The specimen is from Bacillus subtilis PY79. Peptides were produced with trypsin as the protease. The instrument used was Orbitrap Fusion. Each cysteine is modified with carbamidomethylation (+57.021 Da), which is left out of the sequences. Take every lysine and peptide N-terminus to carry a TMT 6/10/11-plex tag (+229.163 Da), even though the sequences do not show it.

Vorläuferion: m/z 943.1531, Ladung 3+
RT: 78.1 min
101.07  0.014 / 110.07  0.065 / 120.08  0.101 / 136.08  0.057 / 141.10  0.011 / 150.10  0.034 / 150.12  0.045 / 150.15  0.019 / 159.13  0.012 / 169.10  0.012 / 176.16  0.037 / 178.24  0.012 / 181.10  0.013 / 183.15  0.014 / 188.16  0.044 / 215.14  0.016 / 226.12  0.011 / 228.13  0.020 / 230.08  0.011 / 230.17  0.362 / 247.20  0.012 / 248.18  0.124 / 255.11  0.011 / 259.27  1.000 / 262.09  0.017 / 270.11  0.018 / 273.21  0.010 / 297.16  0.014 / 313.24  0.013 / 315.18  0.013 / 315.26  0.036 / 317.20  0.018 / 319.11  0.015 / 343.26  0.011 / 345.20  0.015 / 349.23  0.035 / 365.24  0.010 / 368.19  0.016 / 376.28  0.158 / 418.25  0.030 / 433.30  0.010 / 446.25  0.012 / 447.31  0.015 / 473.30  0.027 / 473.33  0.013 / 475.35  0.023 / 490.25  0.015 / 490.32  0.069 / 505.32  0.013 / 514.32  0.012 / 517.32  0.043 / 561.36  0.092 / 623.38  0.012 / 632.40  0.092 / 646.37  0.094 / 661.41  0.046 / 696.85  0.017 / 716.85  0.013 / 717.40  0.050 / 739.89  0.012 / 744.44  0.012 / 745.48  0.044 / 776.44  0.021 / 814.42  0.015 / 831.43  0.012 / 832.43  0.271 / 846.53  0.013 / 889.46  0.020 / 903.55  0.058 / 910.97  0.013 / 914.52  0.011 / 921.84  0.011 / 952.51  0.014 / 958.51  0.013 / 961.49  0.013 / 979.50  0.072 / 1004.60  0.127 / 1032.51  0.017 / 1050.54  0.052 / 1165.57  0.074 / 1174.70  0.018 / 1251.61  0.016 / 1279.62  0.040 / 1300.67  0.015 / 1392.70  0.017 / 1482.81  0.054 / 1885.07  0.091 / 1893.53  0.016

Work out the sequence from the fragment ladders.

Neutral mass 2826.437 Da (precursor m/z 943.1531, 3+).

For the y series, read from the C-terminus and start from water plus a proton (19.018):
y1 376.28: +357.26 = K(+229.16)
y2 490.32: +114.04 = N
y3 561.36: +71.04 = A
y4 632.40: +71.04 = A
y5 745.48: +113.08 = L/I
y6 846.53: +101.05 = T
y7 903.55: +57.02 = G
y8 1004.60: +101.05 = T
y10 1174.70: +170.10 = a gap, perhaps A + V, or G + L/I
What is left from the last y ion to MH+: 1652.74 = a stretch of undetermined residues

b ions in order from the N-terminus, measured from a proton (1.007):
b1 317.20: +316.19 = S with the terminal +229.16
b2 418.25: +101.05 = T
b3 517.32: +99.07 = V
b4 646.37: +129.05 = E
b5 717.40: +71.03 = A
b6 832.43: +115.03 = D
b7 979.50: +147.07 = F
b8 1050.54: +71.04 = A
b9 1165.57: +115.03 = maybe D
b10 1279.62: +114.05 = N
b11 1392.70: +113.08 = L/I

Joining the ladders at b 1392.70 and y 1174.70: 261.05 = a stretch of undetermined residues

Result: STVEADFA<115.03>NL<261.05><170.10>TGTLAANK, incomplete where a mass is shown. Any L could be I.

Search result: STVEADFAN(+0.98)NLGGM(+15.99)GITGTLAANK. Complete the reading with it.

- N(+0.98): calculated 115.027, observed 115.03
- GGM(+15.99): calculated 261.078, observed 261.05
- GI: calculated 170.106, observed 170.10
Peptide mass: 2826.448 Da (calculated).

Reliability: 0.95
Peak identities: 120.08 F immonium; 228.13 internal LGG; 230.17 cleaved tag; 262.09 internal GGM(+15.99); 317.20 b1; 319.11 internal GGM(+15.99)G; 376.28 y1; 418.25 b2; 473.30 y2-NH3; 490.32 y2; 517.32 b3; 561.36 y3; 632.40 y4; 646.37 b4; 717.40 b5; 745.48 y5; 814.42 b6-H2O; 832.43 b6; 846.53 y6; 903.55 y7; 961.49 b7-H2O; 979.50 b7; 1004.60 y8; 1050.54 b8; 1165.57 b9; 1174.70 y10; 1251.61 a10; 1279.62 b10; 1392.70 b11